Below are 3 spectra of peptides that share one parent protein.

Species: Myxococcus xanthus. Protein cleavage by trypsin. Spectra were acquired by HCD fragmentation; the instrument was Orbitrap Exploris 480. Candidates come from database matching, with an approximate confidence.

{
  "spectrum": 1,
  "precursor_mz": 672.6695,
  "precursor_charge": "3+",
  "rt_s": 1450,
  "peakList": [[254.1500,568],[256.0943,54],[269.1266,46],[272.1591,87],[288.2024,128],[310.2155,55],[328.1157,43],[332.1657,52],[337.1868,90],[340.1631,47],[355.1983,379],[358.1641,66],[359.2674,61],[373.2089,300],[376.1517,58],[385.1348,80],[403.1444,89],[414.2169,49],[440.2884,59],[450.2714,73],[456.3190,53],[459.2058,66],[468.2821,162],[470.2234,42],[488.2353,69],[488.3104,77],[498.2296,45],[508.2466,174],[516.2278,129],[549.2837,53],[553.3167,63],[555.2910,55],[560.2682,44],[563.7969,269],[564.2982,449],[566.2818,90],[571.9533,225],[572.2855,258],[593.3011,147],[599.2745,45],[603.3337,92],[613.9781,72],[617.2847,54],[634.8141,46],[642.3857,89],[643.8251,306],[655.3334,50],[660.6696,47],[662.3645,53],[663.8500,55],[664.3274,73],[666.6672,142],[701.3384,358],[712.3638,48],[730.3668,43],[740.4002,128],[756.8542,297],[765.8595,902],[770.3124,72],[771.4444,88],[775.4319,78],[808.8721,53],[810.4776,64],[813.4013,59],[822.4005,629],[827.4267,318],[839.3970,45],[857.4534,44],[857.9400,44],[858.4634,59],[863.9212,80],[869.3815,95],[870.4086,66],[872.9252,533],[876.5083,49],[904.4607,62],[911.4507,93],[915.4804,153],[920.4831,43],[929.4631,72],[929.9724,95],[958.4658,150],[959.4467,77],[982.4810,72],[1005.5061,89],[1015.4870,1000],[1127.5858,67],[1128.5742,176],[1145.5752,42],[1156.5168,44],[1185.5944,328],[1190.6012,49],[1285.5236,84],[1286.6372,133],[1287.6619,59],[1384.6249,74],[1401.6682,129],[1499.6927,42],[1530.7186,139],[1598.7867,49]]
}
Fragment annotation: {"359.2674": "y3 +LVK", "488.3104": "y4 +E", "603.3337": "y5 +D", "740.4002": "y6 +H", "827.4267": "y7 +S", "414.2169": "y7^2", "958.4658": "y8 +M", "1015.4870": "y9 +G", "508.2466": "y9^2", "1128.5742": "y10 +I", "1185.5944": "y11 +G", "593.3011": "y11^2", "1286.6372": "y12 +T", "643.8251": "y12^2", "1401.6682": "y13 +D", "701.3384": "y13^2", "1530.7186": "y14 +E", "765.8595": "y14^2", "822.4005": "y15^2 +I", "872.9252": "y16^2 +T", "929.4631": "y17^2 +L", "272.1591": "b3 +GTL", "373.2089": "b4 +T", "730.3668": "b7 +IED", "634.8141": "y12-H2O^2", "756.8542": "y14-H2O^2", "863.9212": "y16-H2O^2", "254.1500": "b3-H2O", "355.1983": "b4-H2O", "468.2821": "b5-H2O", "813.4013": "b8-H2O", "666.6672": "parent-H2O^3", "358.1641": "internal-IED", "403.1444": "internal-EDTG", "459.2058": "internal-TIED", "929.9724": "y17^2 13C"}
Call: GTLTIEDTGIGMSHDELVK
Certainty: 99%
Alternatives: none found

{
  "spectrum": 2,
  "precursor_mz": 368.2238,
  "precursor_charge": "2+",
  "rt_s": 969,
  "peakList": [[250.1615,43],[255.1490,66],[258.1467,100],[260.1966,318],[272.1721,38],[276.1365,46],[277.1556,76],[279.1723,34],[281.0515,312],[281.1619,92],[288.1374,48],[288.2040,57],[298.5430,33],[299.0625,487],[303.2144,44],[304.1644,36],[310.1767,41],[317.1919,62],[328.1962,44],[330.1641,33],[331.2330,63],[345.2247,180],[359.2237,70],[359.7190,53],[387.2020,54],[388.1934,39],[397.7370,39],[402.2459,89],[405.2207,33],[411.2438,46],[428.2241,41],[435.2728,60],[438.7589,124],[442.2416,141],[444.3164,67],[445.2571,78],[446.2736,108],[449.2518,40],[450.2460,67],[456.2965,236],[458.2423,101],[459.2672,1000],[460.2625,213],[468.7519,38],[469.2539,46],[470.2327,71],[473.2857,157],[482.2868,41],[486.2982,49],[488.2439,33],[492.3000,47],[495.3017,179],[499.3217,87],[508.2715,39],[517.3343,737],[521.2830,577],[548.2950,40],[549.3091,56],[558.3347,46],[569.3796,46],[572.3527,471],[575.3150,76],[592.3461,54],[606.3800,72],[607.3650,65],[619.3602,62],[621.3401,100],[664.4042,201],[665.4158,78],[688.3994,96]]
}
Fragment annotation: {"260.1966": "y2 +LK", "517.3343": "y5 +GTV", "664.4042": "y6 +F", "276.1365": "b3 +AFG", "499.3217": "y5-H2O", "250.1615": "y5-H2O^2", "458.2423": "b5-H2O", "359.2237": "parent-H2O^2"}
Call: AFGTVLK
Certainty: 90%
Alternatives: none found

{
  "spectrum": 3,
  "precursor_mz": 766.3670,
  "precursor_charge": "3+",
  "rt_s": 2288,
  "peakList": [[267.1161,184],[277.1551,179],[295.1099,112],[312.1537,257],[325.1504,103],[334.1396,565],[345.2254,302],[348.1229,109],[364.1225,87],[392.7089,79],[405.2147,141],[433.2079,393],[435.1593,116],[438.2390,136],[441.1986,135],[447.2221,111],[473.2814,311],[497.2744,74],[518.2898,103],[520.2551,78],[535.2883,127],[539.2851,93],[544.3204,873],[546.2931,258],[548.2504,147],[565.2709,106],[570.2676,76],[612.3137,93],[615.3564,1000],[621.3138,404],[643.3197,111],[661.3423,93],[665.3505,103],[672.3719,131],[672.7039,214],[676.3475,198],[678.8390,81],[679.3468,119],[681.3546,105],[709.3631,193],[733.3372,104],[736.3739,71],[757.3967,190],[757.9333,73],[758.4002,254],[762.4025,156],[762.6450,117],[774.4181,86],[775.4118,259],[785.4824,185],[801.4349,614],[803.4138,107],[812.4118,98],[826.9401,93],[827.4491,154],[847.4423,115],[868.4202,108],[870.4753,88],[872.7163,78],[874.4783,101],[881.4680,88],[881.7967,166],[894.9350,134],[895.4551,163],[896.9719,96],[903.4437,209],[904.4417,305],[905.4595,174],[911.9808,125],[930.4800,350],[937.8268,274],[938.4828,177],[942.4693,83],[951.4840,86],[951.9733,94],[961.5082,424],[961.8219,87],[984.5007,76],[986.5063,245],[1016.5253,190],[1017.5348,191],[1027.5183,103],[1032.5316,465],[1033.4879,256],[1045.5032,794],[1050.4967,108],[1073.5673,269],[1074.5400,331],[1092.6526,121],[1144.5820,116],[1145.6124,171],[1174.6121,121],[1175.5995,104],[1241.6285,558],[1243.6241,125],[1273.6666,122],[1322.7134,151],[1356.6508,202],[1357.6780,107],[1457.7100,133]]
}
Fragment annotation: {"345.2254": "y3 +GLR", "473.2814": "y4 +Q", "544.3204": "y5 +A", "615.3564": "y6 +A", "801.4349": "y7 +W", "930.4800": "y8 +E", "1045.5032": "y9 +D", "1144.5820": "y10 +V", "1241.6285": "y11 +P", "621.3138": "y11^2", "1356.6508": "y12 +D", "678.8390": "y12^2", "1457.7100": "y13 +T", "334.1396": "b3 +GFE", "433.2079": "b4 +V", "546.2931": "b5 +L", "709.3631": "b6 +Y", "392.7089": "y7-NH3^2", "612.3137": "y11-H2O^2", "405.2147": "a4", "312.1537": "internal-DPV", "348.1229": "internal-MTD", "441.1986": "internal-PVDE", "679.3468": "y12^2 13C"}
Call: GFEVLYMTDPVDEWAAQGLR
Certainty: 99%
Alternatives: none found
Likely interfering peptide: QHDALLGAEDPKLSEMALLASVVHTYQK, 4+, precursor 766.90. Ions: y4 539.2851, b5 565.2709, y6 775.4118, y7 874.4783, y8 961.5082

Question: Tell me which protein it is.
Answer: Chaperone protein HtpG (htpG, Q1CZI7).

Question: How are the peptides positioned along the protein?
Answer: GTLTIEDTGIGMSHDELVK (79-97), AFGTVLK (385-391), GFEVLYMTDPVDEWAAQGLR (459-478).

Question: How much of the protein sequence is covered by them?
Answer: 46 of 654 residues covered (7%).